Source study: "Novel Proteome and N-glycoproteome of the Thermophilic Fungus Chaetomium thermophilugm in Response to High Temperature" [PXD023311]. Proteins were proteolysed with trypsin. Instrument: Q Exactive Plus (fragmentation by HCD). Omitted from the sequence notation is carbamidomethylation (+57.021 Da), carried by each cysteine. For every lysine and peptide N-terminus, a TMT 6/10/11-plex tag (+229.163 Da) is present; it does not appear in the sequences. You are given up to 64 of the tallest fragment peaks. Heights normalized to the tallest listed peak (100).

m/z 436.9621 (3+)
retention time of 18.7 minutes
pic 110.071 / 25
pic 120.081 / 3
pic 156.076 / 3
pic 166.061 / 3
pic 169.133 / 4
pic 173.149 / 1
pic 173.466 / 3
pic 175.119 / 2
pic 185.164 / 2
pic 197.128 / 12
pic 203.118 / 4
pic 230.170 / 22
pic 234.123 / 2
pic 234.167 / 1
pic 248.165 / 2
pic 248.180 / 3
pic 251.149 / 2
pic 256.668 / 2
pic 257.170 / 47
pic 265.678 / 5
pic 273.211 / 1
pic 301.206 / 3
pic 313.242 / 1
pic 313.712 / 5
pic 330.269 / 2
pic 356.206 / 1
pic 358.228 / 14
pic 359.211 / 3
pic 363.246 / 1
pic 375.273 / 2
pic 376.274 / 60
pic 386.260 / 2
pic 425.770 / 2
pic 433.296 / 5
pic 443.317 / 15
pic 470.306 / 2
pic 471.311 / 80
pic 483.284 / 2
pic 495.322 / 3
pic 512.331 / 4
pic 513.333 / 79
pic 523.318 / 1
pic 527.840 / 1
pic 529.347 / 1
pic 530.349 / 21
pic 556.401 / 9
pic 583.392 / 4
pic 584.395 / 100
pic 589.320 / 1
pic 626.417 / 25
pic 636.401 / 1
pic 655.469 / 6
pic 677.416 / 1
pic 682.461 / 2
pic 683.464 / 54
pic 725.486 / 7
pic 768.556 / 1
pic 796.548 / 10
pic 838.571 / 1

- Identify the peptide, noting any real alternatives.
  AGIIVIHK
Match probability: 99%
Lower-ranked matches: none

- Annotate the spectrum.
  376.274 y1; 513.333 y2; 257.170 y2 2+; 626.417 y3; 313.712 y3 2+; 725.486 y4; 363.246 y4 2+; 838.571 y5; 301.206 b1; 358.228 b2; 471.311 b3; 584.395 b4; 683.464 b5; 796.548 b6; 495.322 y2-H2O; 273.211 a1; 443.317 a3; 556.401 a4; 655.469 a5; 768.556 a6; 251.149 int IH; 110.071 immonium H; 230.170 intact tag